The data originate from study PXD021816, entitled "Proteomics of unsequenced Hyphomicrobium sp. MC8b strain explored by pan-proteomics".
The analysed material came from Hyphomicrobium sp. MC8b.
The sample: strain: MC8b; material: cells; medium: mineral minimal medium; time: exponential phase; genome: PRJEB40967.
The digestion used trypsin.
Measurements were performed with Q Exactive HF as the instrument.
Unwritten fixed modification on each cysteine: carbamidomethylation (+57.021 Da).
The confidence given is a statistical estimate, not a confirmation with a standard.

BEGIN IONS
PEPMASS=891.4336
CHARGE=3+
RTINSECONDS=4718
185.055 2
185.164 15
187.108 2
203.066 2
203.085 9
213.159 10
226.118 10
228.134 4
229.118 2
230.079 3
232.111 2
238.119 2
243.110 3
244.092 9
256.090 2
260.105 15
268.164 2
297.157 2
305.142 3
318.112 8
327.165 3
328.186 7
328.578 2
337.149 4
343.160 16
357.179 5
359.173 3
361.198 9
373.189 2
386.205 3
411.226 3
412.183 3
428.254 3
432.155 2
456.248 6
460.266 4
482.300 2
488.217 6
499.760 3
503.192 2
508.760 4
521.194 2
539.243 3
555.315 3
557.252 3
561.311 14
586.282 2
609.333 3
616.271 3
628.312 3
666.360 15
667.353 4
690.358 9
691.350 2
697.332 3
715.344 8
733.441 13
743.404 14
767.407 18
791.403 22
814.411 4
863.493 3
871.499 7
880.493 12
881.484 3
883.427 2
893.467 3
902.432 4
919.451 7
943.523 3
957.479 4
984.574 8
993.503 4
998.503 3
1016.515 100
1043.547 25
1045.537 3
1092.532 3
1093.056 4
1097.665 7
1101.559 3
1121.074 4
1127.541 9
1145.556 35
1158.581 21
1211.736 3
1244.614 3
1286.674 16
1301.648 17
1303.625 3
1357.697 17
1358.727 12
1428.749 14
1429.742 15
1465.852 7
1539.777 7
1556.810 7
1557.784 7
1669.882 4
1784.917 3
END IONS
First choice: VLDGAVCVLDSNQGVEPQTETVWR (confidence 90%)
Theoretical neutral mass: 2671.2912 Da
Intensity explained: 45%
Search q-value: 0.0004
Residues whose order the peaks leave open: V1-L2, G4-A5, L9-Q13, P17-Q18, W23-R24
Labelled peaks:
| m/z | ion |
|---|---|
| 185.164 | a2 |
| 213.159 | b2 |
| 228.134 | internal GAV |
| 244.092 | internal DGA |
| 327.165 | internal PQT |
| 328.186 | b3 |
| 343.160 | internal DGAV |
| 357.179 | internal LDGA |
| 359.173 | internal VCV |
| 361.198 | y2 |
| 373.189 | internal CVL |
| 456.248 | b5 |
| 460.266 | y3 |
| 488.217 | internal CVLD |
| 499.760 | y8-H2O++ |
| 508.760 | y8++ |
| 555.315 | b6 |
| 557.252 | internal PQTET |
| 561.311 | y4 |
| 690.358 | y5 |
| 697.332 | b7-H2O |
| 715.344 | b7 |
| 791.403 | y6 |
| 814.411 | b8 |
| 902.432 | y7-NH3 |
| 998.503 | y8-H2O |
| 1016.515 | y8 |
| 1127.541 | y9-H2O |
| 1145.556 | y9 |
| 1244.614 | y10 |
| 1301.648 | y11 |